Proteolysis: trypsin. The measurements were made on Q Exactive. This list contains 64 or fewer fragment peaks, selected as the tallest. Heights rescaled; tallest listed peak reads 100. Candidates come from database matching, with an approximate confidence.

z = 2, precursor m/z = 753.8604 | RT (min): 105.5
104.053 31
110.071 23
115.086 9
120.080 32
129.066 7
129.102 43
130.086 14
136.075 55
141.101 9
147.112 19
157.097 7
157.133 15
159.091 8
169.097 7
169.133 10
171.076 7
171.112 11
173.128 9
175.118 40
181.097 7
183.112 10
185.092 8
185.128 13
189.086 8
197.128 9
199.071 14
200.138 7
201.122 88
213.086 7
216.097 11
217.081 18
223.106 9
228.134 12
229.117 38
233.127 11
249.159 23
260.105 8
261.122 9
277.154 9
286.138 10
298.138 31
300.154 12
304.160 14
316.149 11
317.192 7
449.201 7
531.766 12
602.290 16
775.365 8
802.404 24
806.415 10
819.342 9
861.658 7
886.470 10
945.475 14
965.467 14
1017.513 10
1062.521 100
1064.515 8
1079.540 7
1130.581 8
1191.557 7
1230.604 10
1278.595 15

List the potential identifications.
* DLSEPYSIYTYR | 99%

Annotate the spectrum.
y1 (175.118) | y4 (602.290) | y6 (802.404) | y7 (965.467) | y8 (1062.521) | y8 2+ (531.766) | y9 (1191.557) | y10 (1278.595) | b2 (229.117) | b3 (316.149) | b3-H2O (298.138) | a2 (201.122) | internal-SE-CO (189.086) | internal-SE-H2O (199.071) | internal-SE (217.081) | internal-PY-CO (233.127) | internal-IY-CO (249.159) | internal-PY (261.122) | internal-IY (277.154) | imm(Y) (136.075)

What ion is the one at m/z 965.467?
m/z 965.467: y7, the last 7 residues (YSIYTYR), charge 1+.